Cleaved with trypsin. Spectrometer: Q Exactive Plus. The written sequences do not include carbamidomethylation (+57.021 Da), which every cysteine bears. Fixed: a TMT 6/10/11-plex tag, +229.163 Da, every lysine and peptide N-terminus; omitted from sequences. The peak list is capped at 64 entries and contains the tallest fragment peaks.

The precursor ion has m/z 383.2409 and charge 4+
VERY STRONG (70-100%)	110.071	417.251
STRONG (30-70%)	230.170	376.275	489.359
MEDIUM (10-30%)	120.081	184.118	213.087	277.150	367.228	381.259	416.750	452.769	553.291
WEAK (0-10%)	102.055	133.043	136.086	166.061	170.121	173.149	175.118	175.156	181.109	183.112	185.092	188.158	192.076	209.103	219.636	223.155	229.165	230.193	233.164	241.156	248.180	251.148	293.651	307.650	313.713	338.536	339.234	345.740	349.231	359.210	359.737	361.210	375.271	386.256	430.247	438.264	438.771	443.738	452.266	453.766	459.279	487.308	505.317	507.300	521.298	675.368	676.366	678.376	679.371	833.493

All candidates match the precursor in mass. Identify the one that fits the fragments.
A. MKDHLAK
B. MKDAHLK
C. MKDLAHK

Candidate B: MKDAHLK.

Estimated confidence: 0.99
Annotated peaks: [(110.071, "imm(H)"), (175.118, "y4⁴⁺"), (181.109, "internal-AH-CO"), (209.103, "internal-AH"), (223.155, "internal-HL-CO"), (230.170, "cleaved tag"), (251.148, "internal-HL"), (313.713, "y3²⁺"), (349.231, "y4²⁺"), (359.737, "b2²⁺"), (361.210, "b1"), (376.275, "y1"), (417.251, "b3²⁺"), (452.769, "b4²⁺"), (489.359, "y2"), (521.298, "b5²⁺"), (833.493, "b3")]